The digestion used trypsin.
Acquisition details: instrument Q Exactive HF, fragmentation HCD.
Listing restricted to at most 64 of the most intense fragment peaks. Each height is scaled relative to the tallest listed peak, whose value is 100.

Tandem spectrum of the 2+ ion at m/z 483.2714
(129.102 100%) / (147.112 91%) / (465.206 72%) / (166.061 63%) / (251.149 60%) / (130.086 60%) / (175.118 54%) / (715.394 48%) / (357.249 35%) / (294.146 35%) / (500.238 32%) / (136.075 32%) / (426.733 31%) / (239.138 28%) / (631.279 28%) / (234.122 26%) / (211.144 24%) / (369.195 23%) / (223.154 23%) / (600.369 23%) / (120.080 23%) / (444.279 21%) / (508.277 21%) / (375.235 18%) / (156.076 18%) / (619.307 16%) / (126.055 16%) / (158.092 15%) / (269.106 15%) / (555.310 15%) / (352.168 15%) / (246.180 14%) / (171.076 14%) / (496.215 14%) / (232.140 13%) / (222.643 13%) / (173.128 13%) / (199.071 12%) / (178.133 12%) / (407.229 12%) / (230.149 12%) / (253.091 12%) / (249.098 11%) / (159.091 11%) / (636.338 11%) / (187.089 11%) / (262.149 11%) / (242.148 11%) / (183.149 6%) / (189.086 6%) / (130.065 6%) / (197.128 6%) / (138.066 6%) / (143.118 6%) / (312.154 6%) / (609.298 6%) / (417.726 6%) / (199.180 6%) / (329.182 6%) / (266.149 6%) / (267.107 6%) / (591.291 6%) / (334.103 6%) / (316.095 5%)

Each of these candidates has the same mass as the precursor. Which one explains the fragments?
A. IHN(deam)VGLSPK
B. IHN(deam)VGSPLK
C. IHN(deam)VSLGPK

Candidate B.

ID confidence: 99%
Annotation: y1+ at 147.112, y3+ at 357.249, y4+ at 444.279, y4++ at 222.643, y6+ at 600.369, y7+ at 715.394, y8++ at 426.733, b2+ at 251.149, b6+ at 609.298, y1-H2O+ at 129.102, y1-NH3+ at 130.086, y5-H2O++ at 242.148, y8-H2O++ at 417.726, b6-H2O+ at 591.291, a2+ at 223.154